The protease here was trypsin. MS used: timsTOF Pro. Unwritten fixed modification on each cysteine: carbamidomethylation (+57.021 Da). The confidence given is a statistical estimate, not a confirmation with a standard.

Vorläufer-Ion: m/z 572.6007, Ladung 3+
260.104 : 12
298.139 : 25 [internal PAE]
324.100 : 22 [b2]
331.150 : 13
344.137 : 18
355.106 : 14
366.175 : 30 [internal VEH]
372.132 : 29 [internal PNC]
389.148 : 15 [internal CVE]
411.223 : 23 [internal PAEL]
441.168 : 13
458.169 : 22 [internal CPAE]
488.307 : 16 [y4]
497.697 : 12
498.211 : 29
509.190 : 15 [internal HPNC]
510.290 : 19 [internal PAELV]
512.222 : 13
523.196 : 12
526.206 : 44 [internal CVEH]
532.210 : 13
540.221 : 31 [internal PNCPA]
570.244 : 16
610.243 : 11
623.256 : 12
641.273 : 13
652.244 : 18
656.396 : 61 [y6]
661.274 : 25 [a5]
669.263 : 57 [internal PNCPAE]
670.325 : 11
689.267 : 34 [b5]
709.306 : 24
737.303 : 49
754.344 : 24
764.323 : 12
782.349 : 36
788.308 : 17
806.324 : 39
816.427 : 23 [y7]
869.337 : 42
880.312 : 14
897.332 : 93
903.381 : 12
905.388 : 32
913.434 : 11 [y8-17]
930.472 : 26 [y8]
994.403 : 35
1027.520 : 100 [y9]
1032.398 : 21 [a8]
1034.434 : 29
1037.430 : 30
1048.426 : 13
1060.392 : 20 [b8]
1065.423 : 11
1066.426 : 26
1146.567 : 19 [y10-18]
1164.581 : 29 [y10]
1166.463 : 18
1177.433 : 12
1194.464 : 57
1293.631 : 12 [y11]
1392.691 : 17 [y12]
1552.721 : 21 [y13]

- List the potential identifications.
  YCVEHPNCPAELVK (confidence 99%)

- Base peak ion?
  m/z 1027.520: y9, the last 9 residues (PNCPAELVK), charge 1+.

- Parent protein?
  Vitellogenin (vtg1, Q92093, Oncorhynchus mykiss), residues 446 to 459; number of other genes with the same peptide: 33.